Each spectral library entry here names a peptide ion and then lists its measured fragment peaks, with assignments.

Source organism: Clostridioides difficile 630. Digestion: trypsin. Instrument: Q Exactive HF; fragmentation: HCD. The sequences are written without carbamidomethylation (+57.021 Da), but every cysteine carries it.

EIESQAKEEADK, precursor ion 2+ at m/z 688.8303
101.072 5 Imm-Q
102.055 16 a1
126.056 1
129.066 7
129.092 1
129.103 24 y1-18
130.050 1
130.087 19 y1-17
147.113 26 y1
170.118 4
171.077 2
189.088 1 internal-ES-28
197.129 35
198.087 2 internal-SQ-18
199.071 7 internal-ES-18
200.139 4 internal-AK
210.728 4
215.139 100 a2
216.098 8 internal-SQ
217.082 4 internal-ES
225.123 20 b2-18
226.122 2
240.135 1
243.134 23 b2
244.131 3 y2-18
260.197 4
262.139 17 y2
287.136 3 internal-SQA
309.119 2
326.171 2
327.133 6 internal-ESQ-18
333.177 13 y3
345.139 5 internal-ESQ
354.167 10 b3-18
355.166 1
372.177 5 b3
412.183 1
416.177 4 internal-ESQA
423.190 2
430.193 4
440.214 4
441.198 6 b4-18
444.208 5 y4-18
451.221 5 y8-17^2+
458.224 6 b8^2+
459.214 1 b4
462.217 11 y4
476.722 2
494.236 1 y9-18^2+
503.245 19 y9^2+
515.281 2
519.277 3
529.262 3
544.267 1
549.756 2 b10-17^2+
550.249 2
551.244 1
555.241 1
558.762 13 y10-18^2+
567.768 20 y10^2+
569.257 5 b5-18
573.250 9 y5-18
591.263 19 y5
613.736 2
624.309 8 y11^2+
640.296 6 b6-18
644.288 6
655.304 3
658.311 2 b6
670.823 6
673.311 8
679.826 37 precursor-18^2+
701.346 2 y6-18
719.358 21 y6
744.354 4
755.321 2
772.371 4
790.393 36 y7
802.350 2
859.378 5
873.396 2
883.414 1
897.430 4 b8-18
900.439 4 y8-18
901.428 9 y8-17
915.436 2 b8
918.446 10 y8
970.429 4
987.468 3 y9-18
988.434 7
989.421 2
1005.483 39 y9
1044.476 1 b9
1098.507 1
1116.515 11 y10-18
1134.529 38 y10
1212.531 5 b11-18
1213.553 3
1230.556 5 b11
1231.534 3
Conf.: confident

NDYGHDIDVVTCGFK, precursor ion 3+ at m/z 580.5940
101.072 4
110.072 25 Imm-H
119.081 3
120.082 16 Imm-F
127.050 2
129.102 28 y1-18
130.087 16 y1-17
133.044 4 Imm-C(cam)
136.076 21 Imm-Y
141.066 2
143.046 3
143.119 2
147.113 21 y1
149.045 2
167.045 3
167.093 3 internal-GH-28
169.134 3
171.149 4 internal-VV-28
173.129 4 internal-VT-28
178.061 2
181.582 2
184.072 11
185.055 8
187.108 4 internal-DV-28
195.087 9 internal-GH
199.144 2 internal-VV
201.124 21 internal-VT
202.083 14 a2
213.050 2 b2-17
214.155 13
215.103 3 internal-DV
218.060 3 internal-CG
228.099 4
229.119 3 internal-DI
230.078 16 b2
253.094 7 internal-HD
259.555 2
262.085 8 internal-TC
294.182 11 y2
305.970 2
306.002 2
306.642 2 y5^2+
310.114 11 internal-GHD
311.593 2
319.109 11 internal-TCG
351.203 24 y3
356.137 3
356.182 2 y6^2+
358.150 7 internal-YGH
365.128 4 internal-CGF
377.145 3
385.665 3
393.136 3 b3
438.182 4
448.655 3
466.178 4 internal-TCGF
473.174 13
481.200 7
511.233 31 y4
520.214 2
521.267 2
538.227 13
547.312 2
559.231 3
570.195 2 b5-17
587.220 2 b5
588.209 2
612.282 100 y5
622.262 3
645.810 10 y11^2+
656.799 2
668.196 7
685.223 4 b6-17
701.289 13
702.256 13 b6
706.890 4
707.394 8
711.353 61 y6
749.397 3
755.409 3
781.273 2
800.357 4
810.417 15 y7
815.329 3 b7
816.319 3
826.299 4
854.296 3
871.321 13
896.299 15
913.337 19 b8-17
925.444 22 y8
930.362 35 b8
931.351 9
970.388 4
995.383 2
1012.401 4 b9-17
1029.424 10 b9
1038.543 6 y9
1039.527 3
1153.565 18 y10
Conf.: confident

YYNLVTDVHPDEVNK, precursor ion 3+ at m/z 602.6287
110.072 9 Imm-H
119.049 5
129.102 14 y1-18
130.086 4 y1-17
131.082 3 y2^2+
136.076 100 Imm-Y
143.118 2
147.113 7 y1
155.118 2
166.061 2
183.113 4 internal-VT-18
185.165 3 internal-LV-28
200.140 20 internal-NL-28
201.123 2 internal-VT
204.135 2
213.160 2 internal-LV
226.118 4
228.135 13 internal-NL
229.118 1 internal-EV
237.135 5 internal-VH
244.130 2 y2-17
261.156 9 y2
278.114 9 internal-YN
298.141 2 internal-VTD-18
299.100 1
299.139 46 a2
316.151 3 internal-VTD
327.135 9 b2
327.202 6 internal-NLV
342.131 3 internal-PDE
360.225 2 y3
387.224 2
391.196 4 internal-YNL
419.706 3 y7^2+
425.216 2
441.179 8 b3
445.249 3
453.214 3 internal-TDVH
469.243 2 y8^2+
489.267 4 y4
524.281 2
526.756 2 y9^2+
527.253 2 y9^2+ M+1
552.278 3
555.242 2 internal-PDEVN
577.280 6 y10^2+
578.265 2
590.317 2
604.294 2 y5
626.813 4 y11^2+
627.314 4 y11^2+ M+1
683.352 2 y12^2+
684.334 2
701.347 33 y6
703.370 3
740.381 2 y13^2+
747.449 2
779.401 1
820.398 3 y7-18
838.407 8 y7
893.396 4
937.477 4 y8
1052.497 5 y9
1064.585 2
1153.547 13 y10
1252.617 5 y11
Conf.: confident

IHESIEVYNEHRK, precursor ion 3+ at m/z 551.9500
102.055 15 Imm-E
110.072 86 Imm-H
119.050 3
129.103 9 y1-18
130.086 3 y1-17
136.076 100 Imm-Y
138.067 3
147.113 3 y1
166.047 3
166.062 66
168.288 2
173.128 14 internal-SI-28
175.119 4
178.134 11
199.073 10 internal-ES-18
201.123 6 internal-SI
217.082 5 internal-ES
220.639 4 y3^2+
223.155 24 a2
234.124 48
239.115 5 internal-HE-28
243.134 5 internal-IE
249.099 5 internal-HE-18
251.150 83 b2
266.150 3
267.108 25 internal-HE
276.156 9 y4-18^2+
278.114 4 internal-YN
284.159 3
303.214 13 y2
305.983 4
312.151 10
330.165 13 internal-ESI
333.669 6 y5-17^2+
336.132 4 internal-HES-18
339.160 2
342.184 13 y5^2+
354.140 5 internal-HES
362.180 4 b3-18
380.191 23 b3
415.200 5 y6-17^2+
423.713 22 y6^2+
440.273 44 y3
441.208 4
449.214 14 b4-18
459.206 10 internal-ESIE
467.225 15 b4
473.252 11 y7^2+
496.891 3
508.251 9
508.581 16
514.255 44 y12^3+
514.589 47 y12^3+ M+1
528.764 5 y8-18^2+
537.254 3 internal-NEHR
537.769 15 y8^2+
555.265 18
562.302 10 b5-18
569.317 22 y4
580.307 13 b5
594.313 11 y9^2+
596.266 34
629.314 4 y10-17^2+
637.828 23 y10^2+
648.321 3
666.332 18 y5-17
677.314 4
683.359 70 y5
684.837 3
691.336 5 b6-18
693.343 19 y11-18^2+
694.330 4
695.336 27
700.318 3
701.319 11
702.349 34 y11^2+
706.830 3
707.335 4
709.351 33 b6
718.328 14
770.883 5 y12^2+
771.379 5 y12^2+ M+1
808.417 16 b7
817.394 5
829.389 15 y6-17
846.424 69 y6
858.383 3
889.426 3
928.449 6
945.491 33 y7
946.469 16
1056.520 11 y8-18
1074.531 25 y8
1146.550 3
1187.626 4 y9
1212.154 3
1274.636 3 y10
Conf.: confident

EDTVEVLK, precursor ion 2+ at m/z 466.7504
102.055 23 a1
120.081 20
127.087 34
129.066 3
129.103 91 y1-18
130.087 59 y1-17
136.076 10
139.051 3
141.066 3
147.113 100 y1
155.082 5
155.118 9
157.097 8
169.061 3
170.060 8
171.113 3
171.149 5
173.129 46
175.090 16
175.119 8
181.061 32
183.113 14
183.149 16
185.093 10
185.165 5
186.124 3
199.071 27
199.181 4
201.124 36
209.056 3
211.108 8
211.143 17
211.900 4
212.103 3
217.082 16 a2
227.066 25 b2-18
229.118 43
235.671 8
242.186 17 y2-18
245.078 9 b2
258.146 4
260.197 98 y2
260.228 3
280.165 5
282.109 11
297.156 9
298.144 6
298.178 19
300.121 5
306.669 4
309.122 4
310.103 4
315.167 3
324.231 4
326.148 5
328.115 22 b3-18
328.187 11 internal-VEV
330.167 20 internal-TVE
331.210 8
337.151 8
346.654 8
348.166 8
359.265 37 y3
363.026 9
363.167 10
366.177 8
373.284 3
377.184 3
380.688 9
381.177 70
381.227 3
384.187 30
399.190 15
409.172 20
411.263 4
413.173 4
427.179 16 b4-18
429.237 10 internal-TVEV
445.194 5 b4
460.253 4
470.301 27 y4-18
488.308 98 y4
538.215 8
556.229 7 b5-18
557.366 33
569.245 5
573.337 10
578.262 3
587.377 47 y5
595.284 12
675.281 3
688.424 32 y6
692.302 8
709.329 11
713.393 8
727.341 3
731.402 39
733.396 3
803.452 10 y7
818.439 4
Conf.: confident